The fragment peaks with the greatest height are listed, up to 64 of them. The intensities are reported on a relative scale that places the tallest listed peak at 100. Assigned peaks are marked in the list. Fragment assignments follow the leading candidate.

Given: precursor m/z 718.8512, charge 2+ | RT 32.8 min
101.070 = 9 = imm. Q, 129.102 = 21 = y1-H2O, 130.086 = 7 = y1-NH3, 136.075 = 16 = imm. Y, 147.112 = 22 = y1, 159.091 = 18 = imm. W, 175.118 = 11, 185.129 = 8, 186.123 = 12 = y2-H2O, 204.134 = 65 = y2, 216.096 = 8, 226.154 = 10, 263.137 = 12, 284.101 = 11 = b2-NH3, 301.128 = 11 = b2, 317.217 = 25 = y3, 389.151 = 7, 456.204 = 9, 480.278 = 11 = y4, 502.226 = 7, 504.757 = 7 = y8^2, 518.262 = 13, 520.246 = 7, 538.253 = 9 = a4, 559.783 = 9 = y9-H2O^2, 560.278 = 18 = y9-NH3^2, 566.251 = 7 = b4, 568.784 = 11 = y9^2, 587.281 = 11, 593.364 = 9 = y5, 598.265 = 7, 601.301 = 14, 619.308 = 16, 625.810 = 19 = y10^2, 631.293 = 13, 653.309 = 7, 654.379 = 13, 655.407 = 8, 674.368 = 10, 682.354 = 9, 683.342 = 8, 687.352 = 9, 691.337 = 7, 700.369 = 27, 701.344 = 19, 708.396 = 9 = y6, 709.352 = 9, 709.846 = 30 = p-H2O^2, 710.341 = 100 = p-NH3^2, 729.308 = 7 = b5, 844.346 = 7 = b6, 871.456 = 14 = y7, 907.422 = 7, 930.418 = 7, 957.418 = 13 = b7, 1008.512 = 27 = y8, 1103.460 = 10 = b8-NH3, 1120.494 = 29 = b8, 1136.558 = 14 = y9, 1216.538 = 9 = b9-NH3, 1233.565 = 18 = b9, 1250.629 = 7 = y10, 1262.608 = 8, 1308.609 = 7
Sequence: WNQHYDLYIGK
Conf.: 99%
Modified residues: none
Monoisotopic mass: 1435.6884 Da
Error: -0.4 ppm
Explained intensity: 66%
Cleavages seen: 10 of 10

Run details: Conditions of this sample: run type: standard. The data were collected using HCD fragmentation. These are synthetic peptides, not a digest.